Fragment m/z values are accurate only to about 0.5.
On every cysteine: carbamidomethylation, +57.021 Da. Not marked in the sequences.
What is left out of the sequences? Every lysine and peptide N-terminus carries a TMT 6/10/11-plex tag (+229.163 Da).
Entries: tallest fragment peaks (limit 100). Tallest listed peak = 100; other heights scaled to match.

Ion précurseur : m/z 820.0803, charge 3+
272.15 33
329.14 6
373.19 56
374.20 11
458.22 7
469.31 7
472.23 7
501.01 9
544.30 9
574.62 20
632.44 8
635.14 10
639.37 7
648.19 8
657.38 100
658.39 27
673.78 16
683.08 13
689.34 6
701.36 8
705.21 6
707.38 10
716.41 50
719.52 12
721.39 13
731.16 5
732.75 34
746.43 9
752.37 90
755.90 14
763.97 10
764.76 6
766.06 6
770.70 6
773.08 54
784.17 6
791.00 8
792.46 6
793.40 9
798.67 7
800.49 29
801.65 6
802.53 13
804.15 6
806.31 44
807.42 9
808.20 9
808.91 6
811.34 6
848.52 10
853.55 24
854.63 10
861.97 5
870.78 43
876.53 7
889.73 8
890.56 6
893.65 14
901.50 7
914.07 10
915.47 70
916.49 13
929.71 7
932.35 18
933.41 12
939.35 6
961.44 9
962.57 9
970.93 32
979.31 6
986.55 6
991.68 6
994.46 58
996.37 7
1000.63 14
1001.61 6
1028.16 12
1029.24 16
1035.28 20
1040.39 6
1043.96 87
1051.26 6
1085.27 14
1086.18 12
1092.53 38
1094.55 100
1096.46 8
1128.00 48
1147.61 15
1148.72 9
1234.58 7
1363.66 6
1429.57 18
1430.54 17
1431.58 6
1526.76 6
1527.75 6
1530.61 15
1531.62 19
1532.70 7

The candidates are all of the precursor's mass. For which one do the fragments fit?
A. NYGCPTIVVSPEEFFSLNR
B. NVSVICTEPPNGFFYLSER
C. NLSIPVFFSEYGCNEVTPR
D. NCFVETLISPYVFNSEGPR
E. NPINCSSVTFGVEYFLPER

(C)
Match counts for b and y ions: 1 for A, 2 for B, 13 for C, 6 for D and 1 for E.

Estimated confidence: 99%
Peak labels: y2 at 272.15 | y3 at 373.19 | y3 13C at 374.20 | y4 at 472.23 | b7++ at 501.01 | b3 at 544.30 | b4-H2O at 639.37 | b4 at 657.38 | b4 13C at 658.39 | b11++ at 763.97 | b12++ at 792.46 | b6 at 853.55 | b6 13C at 854.63 | y15++ at 901.50 | y8 at 932.35 | y8 13C at 933.41 | b15++ at 994.46 | b7 at 1000.63 | b16++ at 1043.96 | b8 at 1147.61 | b8 13C at 1148.72 | b9 at 1234.58 | b10 at 1363.66 | b11 at 1526.76 | b11 13C at 1527.75